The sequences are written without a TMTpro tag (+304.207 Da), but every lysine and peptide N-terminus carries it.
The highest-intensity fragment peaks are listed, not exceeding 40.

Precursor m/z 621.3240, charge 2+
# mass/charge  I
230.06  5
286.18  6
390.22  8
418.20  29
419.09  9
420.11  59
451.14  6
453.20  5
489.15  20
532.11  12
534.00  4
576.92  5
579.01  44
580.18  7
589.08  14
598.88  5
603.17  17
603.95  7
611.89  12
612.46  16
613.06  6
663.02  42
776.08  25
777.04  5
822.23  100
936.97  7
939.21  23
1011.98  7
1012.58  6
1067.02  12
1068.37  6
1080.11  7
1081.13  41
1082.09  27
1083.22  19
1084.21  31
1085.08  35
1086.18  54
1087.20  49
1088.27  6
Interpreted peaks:
- 822.23: y7
- 420.11: b1
- 579.01: y4
- 663.02: b4
- 776.08: b5
- 939.21: b6
- 611.89: precursor-H2O++
- 580.18: y4 isotope
- 777.04: b5 isotope
- 534.00: b3
Peptide call: DGGELYQR
Certainty: probable, 95%
Modifications: only the fixed ones
Theoretical neutral mass: 1240.6373 Da
Share of listed intensity explained: 40%
Order not fixed by the main ion series: Q7-R8

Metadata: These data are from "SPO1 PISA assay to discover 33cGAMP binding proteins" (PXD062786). The biological source of the sample is Bacillus phage SPO1. The study asks which proteins in Bacillus phage SPO1-infected cell lysate bind the bacterial immune signal 3′3′-cGAMP, as part of discovering the anti-CBASS protein Acb4. Lysates were incubated with buffer, 3′3′-cGAMP or 3′3′-cGG, heated across a temperature gradient, and the soluble proteins were compared by TMT-multiplexed proteome integral solubility alteration (PISA) proteomics. Experimental condition: material: phage-infected cell lysate; extract: soluble protein after heat treatment (PISA); multiplexed conditions: buffer control, 3′3′-cGAMP 200 µM, 3′3′-cGG 200 µM; heat gradient 48–58 °C. Protein digestion was performed with trypsin. The measurements used Orbitrap Eclipse as the mass spectrometer and CID for fragmentation. MS2 resolution: low (0.5 m/z tolerance).